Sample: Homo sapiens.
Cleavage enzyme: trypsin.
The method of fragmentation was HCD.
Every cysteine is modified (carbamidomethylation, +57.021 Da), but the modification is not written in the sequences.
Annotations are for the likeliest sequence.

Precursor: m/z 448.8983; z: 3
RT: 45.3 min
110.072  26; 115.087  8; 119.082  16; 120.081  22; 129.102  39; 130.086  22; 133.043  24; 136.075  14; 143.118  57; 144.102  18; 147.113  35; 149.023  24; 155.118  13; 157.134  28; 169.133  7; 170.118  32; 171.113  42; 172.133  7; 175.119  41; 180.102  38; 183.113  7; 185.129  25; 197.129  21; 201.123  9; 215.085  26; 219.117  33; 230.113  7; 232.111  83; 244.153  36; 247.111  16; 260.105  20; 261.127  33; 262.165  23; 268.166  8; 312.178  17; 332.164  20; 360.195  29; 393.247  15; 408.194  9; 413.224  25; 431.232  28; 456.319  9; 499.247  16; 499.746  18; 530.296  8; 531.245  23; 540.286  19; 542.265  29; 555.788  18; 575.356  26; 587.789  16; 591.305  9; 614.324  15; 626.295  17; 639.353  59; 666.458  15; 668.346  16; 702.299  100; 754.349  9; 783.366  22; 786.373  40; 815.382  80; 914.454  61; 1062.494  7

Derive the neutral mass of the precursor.
1343.673 Da, found by subtracting 1.00728 from the m/z and multiplying the difference by 3.

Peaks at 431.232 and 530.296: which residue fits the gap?
The distance between the peaks is 99.064, which fits the residue mass of valine (V), 99.068.

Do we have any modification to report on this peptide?
Yes, namely oxidation on M4.

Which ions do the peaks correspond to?
702.30 y5
815.38 y6
914.45 y7
143.12 a2
171.11 b2
175.12 y1
360.20 internal LM(+15.99)V
542.27 y4
431.23 b4
110.07 immonium H
413.22 y3
133.04 immonium C(cam)
531.25 y8++
332.16 internal ALM(+15.99)
555.79 y9-CH4SO++
499.75 y8-CH4SO++ M+1
312.18 y2
499.25 y8-CH4SO++
587.79 y9++
408.19 y6++
530.30 b5

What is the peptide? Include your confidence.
{"VALM(+15.99)VLCETHR": 0.99}

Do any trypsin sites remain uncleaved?
No.